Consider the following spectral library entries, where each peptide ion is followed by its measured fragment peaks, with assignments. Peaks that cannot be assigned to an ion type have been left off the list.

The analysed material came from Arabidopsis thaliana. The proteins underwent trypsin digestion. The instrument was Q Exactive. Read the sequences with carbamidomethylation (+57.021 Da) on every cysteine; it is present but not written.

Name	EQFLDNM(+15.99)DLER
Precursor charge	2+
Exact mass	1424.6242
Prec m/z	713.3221
Peak	mz	norm. int.	annotation
1	908.378	100	y(7)
2	1104.535	89	y(9)-64
3	1168.532	86	y(9)
4	844.382	72	y(7)-64
5	1021.464	65	y(8)
6	957.467	49	y(8)-64
7	793.353	44	y(6)
8	729.359	30	y(6)-64
9	532.275	14	y(4)
10	405.176	13	b(3)
Reliability: 99%

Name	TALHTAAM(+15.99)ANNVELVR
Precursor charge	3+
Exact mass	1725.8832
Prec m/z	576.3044
Peak	mz	norm. int.	annotation
1	516.316	100	y(4)
2	666.359	61	b(7)
3	615.385	54	y(5)
4	729.426	29	y(6)
5	813.397	29	b(8)
6	387.271	27	y(3)
7	556.761	21	b(11)^2
8	524.287	18	b(5)
9	914.504	18	y(8)
10	843.477	18	y(7)
11	595.321	16	b(6)
12	826.451	13	y(7)-17
13	884.424	12	b(9)
14	548.256	11	b(11)-17^2
Reliability: 99%